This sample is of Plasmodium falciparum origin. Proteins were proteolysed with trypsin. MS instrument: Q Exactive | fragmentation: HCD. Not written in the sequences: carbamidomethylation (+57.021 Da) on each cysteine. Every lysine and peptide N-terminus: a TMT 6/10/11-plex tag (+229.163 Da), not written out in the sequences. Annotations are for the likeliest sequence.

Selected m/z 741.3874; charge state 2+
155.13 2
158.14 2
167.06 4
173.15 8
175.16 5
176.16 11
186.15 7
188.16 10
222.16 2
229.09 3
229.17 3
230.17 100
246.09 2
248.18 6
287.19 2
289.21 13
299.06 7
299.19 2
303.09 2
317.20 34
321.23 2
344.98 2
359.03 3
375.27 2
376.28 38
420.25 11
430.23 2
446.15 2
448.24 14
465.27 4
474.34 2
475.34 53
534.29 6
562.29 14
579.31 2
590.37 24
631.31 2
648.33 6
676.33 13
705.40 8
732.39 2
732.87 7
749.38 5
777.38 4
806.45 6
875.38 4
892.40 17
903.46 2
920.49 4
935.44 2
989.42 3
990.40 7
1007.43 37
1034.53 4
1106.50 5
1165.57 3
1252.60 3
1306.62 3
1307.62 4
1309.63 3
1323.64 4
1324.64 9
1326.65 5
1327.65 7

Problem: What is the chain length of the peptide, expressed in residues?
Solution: The peptide has 9 residues.

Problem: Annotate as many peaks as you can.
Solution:
  376.28 y1 +K
  475.34 y2 +V
  590.37 y3 +D
  705.40 y4 +D
  806.45 y5 +T
  920.49 y6 +N
  1034.53 y7 +N
  1165.57 y8 +M
  317.20 b1 +S
  448.24 b2 +M
  562.29 b3 +N
  676.33 b4 +N
  777.38 b5 +T
  892.40 b6 +D
  1007.43 b7 +D
  1106.50 b8 +V
  903.46 y6-NH3
  430.23 b2-H2O
  875.38 b6-NH3
  989.42 b7-H2O
  990.40 b7-NH3
  289.21 a1
  420.25 a2
  534.29 a3
  648.33 a4
  749.38 a5
  732.39 p-H2O++
  732.87 p-NH3++
  229.09 int(NN)
  246.09 int(MN)
  446.15 int(NTDD)
  230.17 intact tag

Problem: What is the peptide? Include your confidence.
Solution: SMNNTDDVK
Confidence in the match: high
Other contenders: none close

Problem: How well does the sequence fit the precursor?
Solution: Taking 741.3871 as the calculated m/z, the error equals +0.3 ppm.

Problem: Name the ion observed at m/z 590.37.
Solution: At m/z 590.37 the ion is y3, which denotes the last 3 residues (DVK), charge 1+.

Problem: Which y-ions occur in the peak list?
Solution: y1, y2, y3, y4, y5, y6, y7 and y8.